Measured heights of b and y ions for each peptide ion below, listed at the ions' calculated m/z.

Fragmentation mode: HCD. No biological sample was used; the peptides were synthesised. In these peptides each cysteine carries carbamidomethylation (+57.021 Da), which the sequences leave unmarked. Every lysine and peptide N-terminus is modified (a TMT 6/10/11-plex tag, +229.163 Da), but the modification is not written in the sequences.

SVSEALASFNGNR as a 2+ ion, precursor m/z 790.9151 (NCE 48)
| 175.119 | 56 | "y1",
| 289.162 | 6 | "y2",
| 317.202 | 94 | "b1",
| 346.183 | 14 | "y3",
| 383.186 | 7 | "y7^2+",
| 416.271 | 34 | "b2",
| 460.226 | 10 | "y4",
| 503.303 | 34 | "b3",
| 607.295 | 7 | "y5",
| 632.345 | 100 | "b4",
| 694.327 | 6 | "y6",
| 703.382 | 88 | "b5",
| 765.364 | 6 | "y7",
| 816.466 | 25 | "b6",
| 878.448 | 3 | "y8",
| 887.504 | 10 | "b7",
| 949.485 | 7 | "y9",
| 1165.560 | 3 | "y11"

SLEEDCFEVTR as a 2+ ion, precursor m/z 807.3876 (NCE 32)
| 175.119 | 52 | "y1",
| 276.167 | 11 | "y2",
| 317.202 | 39 | "b1",
| 375.235 | 33 | "y3",
| 430.286 | 23 | "b2",
| 504.278 | 6 | "y4",
| 559.329 | 37 | "b3",
| 651.346 | 8 | "y5",
| 688.371 | 24 | "b4",
| 803.398 | 90 | "b5",
| 811.377 | 100 | "y6",
| 926.404 | 24 | "y7",
| 963.429 | 42 | "b6",
| 1055.446 | 25 | "y8",
| 1110.497 | 21 | "b7",
| 1184.489 | 25 | "y9",
| 1239.540 | 58 | "b8",
| 1297.573 | 28 | "y10",
| 1338.609 | 17 | "b9",
| 1439.656 | 19 | "b10"

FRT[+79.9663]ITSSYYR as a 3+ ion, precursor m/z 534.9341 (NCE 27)
| 175.119 | 17 | "y1",
| 267.173 | 13 | "b2^2+",
| 338.182 | 2 | "y2",
| 357.681 | 100 | "b3^2+",
| 388.682 | 4 | "y6^2+",
| 414.223 | 6 | "b4^2+",
| 464.746 | 8 | "b5^2+",
| 501.246 | 4 | "y3",
| 588.278 | 10 | "y4",
| 633.310 | 8 | "b8^2+",
| 675.310 | 31 | "y5",
| 714.842 | 12 | "b9^2+",
| 776.357 | 30 | "y6",
| 889.441 | 31 | "y7"

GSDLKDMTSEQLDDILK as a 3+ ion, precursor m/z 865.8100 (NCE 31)
| 287.192 | 5 | "b1",
| 374.224 | 3 | "b2",
| 376.276 | 56 | "y1",
| 480.300 | 9 | "b5^2+",
| 489.251 | 42 | "b3",
| 489.360 | 39 | "y2",
| 537.813 | 100 | "b6^2+",
| 602.335 | 3 | "b4",
| 602.444 | 45 | "y3",
| 603.334 | 19 | "b7^2+",
| 645.361 | 2 | "y9^2+",
| 653.857 | 20 | "b8^2+",
| 697.374 | 13 | "b9^2+",
| 717.471 | 33 | "y4",
| 761.405 | 3 | "y11^2+",
| 761.895 | 32 | "b10^2+",
| 825.924 | 49 | "b11^2+",
| 832.498 | 30 | "y5",
| 882.466 | 20 | "b12^2+",
| 939.980 | 28 | "b13^2+",
| 945.582 | 14 | "y6",
| 959.593 | 1 | "b5",
| 997.493 | 46 | "b14^2+",
| 1054.090 | 21 | "y14^2+",
| 1073.640 | 7 | "y7",
| 1074.620 | 5 | "b6",
| 1110.577 | 7 | "b16^2+",
| 1155.119 | 1 | "y16^2+",
| 1202.683 | 2 | "y8",
| 1205.660 | 1 | "b7",
| 1289.715 | 4 | "y9",
| 1390.763 | 1 | "y10",
| 1521.803 | 2 | "y11"

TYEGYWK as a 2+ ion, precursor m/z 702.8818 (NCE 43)
| 331.218 | 97 | "b1",
| 376.276 | 100 | "y1",
| 494.281 | 36 | "b2",
| 562.355 | 75 | "y2",
| 623.324 | 54 | "b3",
| 680.345 | 59 | "b4",
| 725.418 | 14 | "y3",
| 782.440 | 38 | "y4",
| 843.409 | 38 | "b5",
| 911.482 | 15 | "y5",
| 1029.488 | 8 | "b6",
| 1074.546 | 14 | "y6"

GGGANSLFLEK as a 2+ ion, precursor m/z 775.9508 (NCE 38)
| 287.192 | 22 | "b1",
| 344.213 | 16 | "b2",
| 376.276 | 100 | "y1",
| 401.235 | 21 | "b3",
| 472.272 | 21 | "b4",
| 505.318 | 43 | "y2",
| 586.315 | 36 | "b5",
| 618.402 | 33 | "y3",
| 673.347 | 47 | "b6",
| 765.471 | 30 | "y4",
| 786.431 | 46 | "b7",
| 878.555 | 8 | "y5",
| 933.499 | 35 | "b8",
| 965.587 | 8 | "y6",
| 1046.583 | 17 | "b9",
| 1079.630 | 5 | "y7",
| 1150.667 | 1 | "y8",
| 1175.626 | 14 | "b10",
| 1207.688 | 2 | "y9",
| 1264.710 | 3 | "y10"

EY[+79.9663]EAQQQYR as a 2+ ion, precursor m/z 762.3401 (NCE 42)
| 175.119 | 72 | "y1",
| 338.182 | 25 | "y2",
| 359.213 | 42 | "b1",
| 361.683 | 3 | "y5^2+",
| 466.241 | 13 | "y3",
| 594.299 | 18 | "y4",
| 602.242 | 24 | "b2",
| 722.358 | 100 | "y5",
| 731.285 | 62 | "b3",
| 793.395 | 31 | "y6",
| 802.322 | 48 | "b4",
| 922.438 | 9 | "y7",
| 930.381 | 36 | "b5",
| 1058.439 | 14 | "b6",
| 1186.498 | 3 | "b7",
| 1349.561 | 11 | "b8"